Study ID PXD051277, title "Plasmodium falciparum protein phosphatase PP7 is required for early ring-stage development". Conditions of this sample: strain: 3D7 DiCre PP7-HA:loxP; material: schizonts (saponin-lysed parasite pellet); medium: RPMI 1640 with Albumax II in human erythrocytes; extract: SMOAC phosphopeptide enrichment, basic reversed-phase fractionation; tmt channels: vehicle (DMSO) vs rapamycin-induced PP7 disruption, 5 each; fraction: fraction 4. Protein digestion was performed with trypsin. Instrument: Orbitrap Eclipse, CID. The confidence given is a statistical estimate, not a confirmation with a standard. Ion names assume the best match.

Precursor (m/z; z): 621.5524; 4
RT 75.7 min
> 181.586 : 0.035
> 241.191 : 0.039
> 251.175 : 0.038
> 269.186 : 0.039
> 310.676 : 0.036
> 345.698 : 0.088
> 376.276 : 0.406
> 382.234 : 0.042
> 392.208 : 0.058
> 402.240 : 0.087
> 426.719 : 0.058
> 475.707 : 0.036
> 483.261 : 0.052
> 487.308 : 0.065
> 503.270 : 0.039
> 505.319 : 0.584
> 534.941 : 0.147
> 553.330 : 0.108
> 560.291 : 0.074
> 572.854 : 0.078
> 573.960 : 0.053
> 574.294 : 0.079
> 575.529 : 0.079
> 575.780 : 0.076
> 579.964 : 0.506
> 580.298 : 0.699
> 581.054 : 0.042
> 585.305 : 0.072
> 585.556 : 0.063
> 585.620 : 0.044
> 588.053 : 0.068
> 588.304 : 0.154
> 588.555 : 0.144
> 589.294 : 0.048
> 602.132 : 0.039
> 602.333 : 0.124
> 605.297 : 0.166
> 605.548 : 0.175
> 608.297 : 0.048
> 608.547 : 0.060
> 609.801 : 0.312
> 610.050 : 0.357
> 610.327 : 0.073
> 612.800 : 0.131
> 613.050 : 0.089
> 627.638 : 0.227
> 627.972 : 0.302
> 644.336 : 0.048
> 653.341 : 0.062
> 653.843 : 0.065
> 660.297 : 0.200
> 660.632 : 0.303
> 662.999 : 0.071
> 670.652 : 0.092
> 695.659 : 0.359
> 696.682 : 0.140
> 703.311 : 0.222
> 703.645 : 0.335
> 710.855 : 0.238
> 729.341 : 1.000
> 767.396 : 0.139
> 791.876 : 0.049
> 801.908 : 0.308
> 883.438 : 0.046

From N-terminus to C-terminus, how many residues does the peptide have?
Its length is 17 residues.

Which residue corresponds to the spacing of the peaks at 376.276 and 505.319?
A difference of 129.043 is observed; it matches glutamate (E), residue mass 129.043.

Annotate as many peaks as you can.
376.28 (y1), 505.32 (y2), 310.68 (y3^2+), 392.21 (y4^2+), 475.71 (y5^2+), 553.33 (b3), 345.70 (b4^2+), 402.24 (b5^2+), 503.27 (b7^2+), 560.29 (b8^2+), 653.34 (b10^2+), 710.86 (b11^2+), 767.40 (b12^2+), 660.30 (b15^3+), 703.31 (b16^3+), 487.31 (y2-H2O), 602.33 (y3-H2O), 426.72 (y5-H3PO4^2+), 483.26 (y6-H3PO4^2+), 791.88 (y12-H3PO4^2+), 644.34 (b10-H2O^2+), 801.91 (b13-H3PO4^2+), 883.44 (b14-H3PO4^2+), 653.84 (b10^2+ isotope), 660.63 (b15^3+ isotope), 703.65 (b16^3+ isotope)

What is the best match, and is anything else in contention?
[+229.1629]-SVHHLSDNVSDLS[+79.9663]YDEK[+229.1629] - almost certain, 99%

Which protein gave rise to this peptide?
Calcium-dependent protein kinase 7 (PF3D7_1123100, Q8IID2), residues 1038 to 1054.

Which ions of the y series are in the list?
y1, y2, y3, y4 and y5.